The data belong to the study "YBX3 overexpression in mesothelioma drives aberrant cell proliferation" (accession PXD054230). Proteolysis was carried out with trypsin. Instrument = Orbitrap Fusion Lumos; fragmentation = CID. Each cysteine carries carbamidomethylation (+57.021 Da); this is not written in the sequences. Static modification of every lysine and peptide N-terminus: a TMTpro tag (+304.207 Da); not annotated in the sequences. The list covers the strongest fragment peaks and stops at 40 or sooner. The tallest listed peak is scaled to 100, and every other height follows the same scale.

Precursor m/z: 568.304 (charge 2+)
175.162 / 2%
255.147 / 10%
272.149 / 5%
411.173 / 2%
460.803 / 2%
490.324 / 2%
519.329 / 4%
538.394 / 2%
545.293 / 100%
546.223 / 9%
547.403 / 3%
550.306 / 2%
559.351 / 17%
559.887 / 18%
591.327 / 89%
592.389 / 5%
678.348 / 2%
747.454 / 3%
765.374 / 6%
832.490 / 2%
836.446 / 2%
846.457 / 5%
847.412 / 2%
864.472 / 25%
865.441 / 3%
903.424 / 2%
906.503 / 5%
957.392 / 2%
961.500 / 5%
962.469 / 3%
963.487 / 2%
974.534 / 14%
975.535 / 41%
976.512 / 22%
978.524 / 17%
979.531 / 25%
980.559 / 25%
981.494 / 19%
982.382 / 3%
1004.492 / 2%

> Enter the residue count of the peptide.
Length: 8 residues.

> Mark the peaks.
545.29 [y5] | 591.33 [b3] | 678.35 [b4] | 765.37 [b5] | 864.47 [b6] | 961.50 [b7] | 255.15 [y2-NH3] | 846.46 [b6-H2O] | 847.41 [b6-NH3] | 836.45 [a6]

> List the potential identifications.
* GNDSSVPR: 99%

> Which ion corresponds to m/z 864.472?
m/z 864.472 is identified as b6, representing the first 6 residues (GNDSSV), charge 1+.

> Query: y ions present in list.
y5.

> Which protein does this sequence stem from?
Sec1 family domain-containing protein 1 (SCFD1, Q8WVM8), residues 576 to 583.